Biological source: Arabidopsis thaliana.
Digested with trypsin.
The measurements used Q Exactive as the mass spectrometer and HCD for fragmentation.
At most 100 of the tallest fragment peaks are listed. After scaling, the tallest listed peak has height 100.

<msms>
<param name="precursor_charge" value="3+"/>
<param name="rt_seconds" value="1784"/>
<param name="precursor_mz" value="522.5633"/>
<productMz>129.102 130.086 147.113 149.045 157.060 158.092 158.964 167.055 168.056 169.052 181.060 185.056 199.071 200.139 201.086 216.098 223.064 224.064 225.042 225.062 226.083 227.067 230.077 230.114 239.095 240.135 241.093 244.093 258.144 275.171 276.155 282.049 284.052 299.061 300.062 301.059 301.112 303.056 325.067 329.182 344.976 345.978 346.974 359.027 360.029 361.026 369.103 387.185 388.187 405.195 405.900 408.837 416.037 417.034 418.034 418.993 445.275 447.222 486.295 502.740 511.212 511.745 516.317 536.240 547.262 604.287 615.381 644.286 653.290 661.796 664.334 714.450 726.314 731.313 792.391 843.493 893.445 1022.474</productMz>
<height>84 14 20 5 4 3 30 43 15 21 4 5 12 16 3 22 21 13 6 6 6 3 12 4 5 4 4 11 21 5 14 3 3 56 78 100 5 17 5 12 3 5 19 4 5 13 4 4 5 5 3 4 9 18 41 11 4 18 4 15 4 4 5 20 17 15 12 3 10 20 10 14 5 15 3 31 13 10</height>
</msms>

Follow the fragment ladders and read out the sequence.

The precursor ion at m/z 522.5633 carries charge 3+, so its neutral mass is 1564.668 Da.

Reading the y ions from the C-terminus, with water plus a proton (19.018) as the start:
y1 147.113: +128.095 = K
y2 276.155: +129.042 = E
y3 405.195: +129.040 = E
y4 536.240: +131.045 = M
y5 664.334: +128.094 = K
y6 792.391: +128.057 = Q
y7 893.445: +101.054 = T
y8 1022.474: +129.029 = E
Step from the last y ion to MH+: 543.20 = residues not identified by this step

What the steps support is (543.20 Da)ETQKMEEK; they leave the rest open.

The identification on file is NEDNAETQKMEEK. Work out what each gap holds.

NEDNA weighs 543.193, for the gap of 543.20.
The peptide's calculated mass is 1564.668 Da.

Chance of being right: 99%
Peak identities:
ion	m/z
y1 +K	147.113
y2 +E	276.155
y3 +E	405.195
y4 +M	536.240
y5 +K	664.334
y6 +Q	792.391
y7 +T	893.445
y7^2	447.222
y8 +E	1022.474
y8^2	511.745
y9^2 +A	547.262
y10^2 +N	604.287
y11^2 +D	661.796
y12^2 +E	726.314
b2 +NE	244.093
y1-H2O	129.102
y1-NH3	130.086
y2-H2O	258.144
y3-H2O	387.185
y6-NH3^2	388.187
y8-H2O^2	502.740
y11-NH3^2	653.290
b2-H2O	226.083
b2-NH3	227.067
a2	216.098
DNA internal	301.112